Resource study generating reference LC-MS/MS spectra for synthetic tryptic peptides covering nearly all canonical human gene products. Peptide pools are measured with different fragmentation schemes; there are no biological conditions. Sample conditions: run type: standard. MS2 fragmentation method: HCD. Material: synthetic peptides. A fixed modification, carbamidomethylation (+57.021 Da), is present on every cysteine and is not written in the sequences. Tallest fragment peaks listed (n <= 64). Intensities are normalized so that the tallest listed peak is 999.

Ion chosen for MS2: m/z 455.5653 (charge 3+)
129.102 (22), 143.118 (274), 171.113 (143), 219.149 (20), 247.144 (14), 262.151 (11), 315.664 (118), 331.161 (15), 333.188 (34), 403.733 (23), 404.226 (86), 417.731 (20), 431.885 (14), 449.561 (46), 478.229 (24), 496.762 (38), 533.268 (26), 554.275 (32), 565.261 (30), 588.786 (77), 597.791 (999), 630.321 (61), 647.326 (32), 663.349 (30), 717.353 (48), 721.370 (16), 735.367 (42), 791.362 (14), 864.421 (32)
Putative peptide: AVSDKFSPEAASR
Confidence: 99%
Molecular formula: C58H93N17O21; Theoretical neutral mass: 1363.6732 Da; Precursor error: +0.6 ppm; Matched intensity: 92%; Bond coverage: 11 of 12; Precursor neutral mass: 1363.674 Da
Labelled peaks:
- y2+, 262.151
- y3+, 333.188
- y4+, 404.226
- y5+, 533.268
- y6+, 630.321
- y6++, 315.664
- y7+, 717.353
- y8+, 864.421
- y9++, 496.762
- y10++, 554.275
- y11++, 597.791
- y12++, 647.326
- y12+++, 431.885
- b2+, 171.113
- b7+, 735.367
- y11-H2O++, 588.786
- a2+, 143.118
- p-H2O+++, 449.561
- int SDK, 331.161
- int SDKF, 478.229